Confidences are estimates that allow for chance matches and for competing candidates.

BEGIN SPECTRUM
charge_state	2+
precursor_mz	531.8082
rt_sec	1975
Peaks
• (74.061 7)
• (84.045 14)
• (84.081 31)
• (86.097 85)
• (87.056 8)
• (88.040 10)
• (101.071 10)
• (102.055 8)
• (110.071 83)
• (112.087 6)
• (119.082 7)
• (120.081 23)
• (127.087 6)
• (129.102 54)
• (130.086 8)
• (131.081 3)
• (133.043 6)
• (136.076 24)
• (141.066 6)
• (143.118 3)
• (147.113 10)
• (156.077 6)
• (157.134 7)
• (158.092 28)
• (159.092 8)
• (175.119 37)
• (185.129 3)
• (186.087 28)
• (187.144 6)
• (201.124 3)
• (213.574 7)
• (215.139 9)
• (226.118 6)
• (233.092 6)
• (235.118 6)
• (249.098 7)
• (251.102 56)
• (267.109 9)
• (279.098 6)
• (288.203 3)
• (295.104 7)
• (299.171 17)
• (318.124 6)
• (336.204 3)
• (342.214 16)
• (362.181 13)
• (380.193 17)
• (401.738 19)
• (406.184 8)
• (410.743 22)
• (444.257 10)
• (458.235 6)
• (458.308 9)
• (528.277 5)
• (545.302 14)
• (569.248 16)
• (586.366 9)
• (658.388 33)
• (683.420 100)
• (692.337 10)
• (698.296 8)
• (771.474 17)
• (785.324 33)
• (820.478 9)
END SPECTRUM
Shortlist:
  LEHPQGLLR | firm, 99%
Elemental formula: C47H79N15O13; Calculated mass: 1061.5982 Da; Error: +3.4 ppm; Explained intensity: 52%; Bond coverage: 6 of 8; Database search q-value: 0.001; From protein: Uncharacterized protein (DPMN_123942, A0A9D4JS11); Residues the ladder does not order: L1-E2, G6-L7
Peak assignments:
* 683.420 = y6
* 86.097 = immonium L/I
* 110.071 = immonium H
* 175.119 = y1
* 158.092 = y1-NH3
* 186.087 = int. QG
* 410.743 = y7++
* 380.193 = b3
* 299.171 = int. QGL
* 342.214 = y6++
* 84.045 = immonium E-H2O
* 362.181 = b3-H2O
* 101.071 = immonium Q
* 215.139 = a2
* 267.109 = int. EH
* 820.478 = y7
* 458.308 = y4
* 586.366 = y5
* 102.055 = immonium E
* 249.098 = int. EH-H2O
* 235.118 = int. HP
* 112.087 = immonium R-NH3
* 226.118 = int. PQ
* 288.203 = y2
Apparently also in the isolation window: DYSEYAC(+57.02)R (2+, m/z 532.21): b2 279.098, y3 406.184, y4 569.248, y5 698.296, y6 785.324

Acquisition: The sample was prepared from Dreissena polymorpha. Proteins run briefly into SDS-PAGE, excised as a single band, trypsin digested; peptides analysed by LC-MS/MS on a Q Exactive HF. Digestion enzyme: trypsin.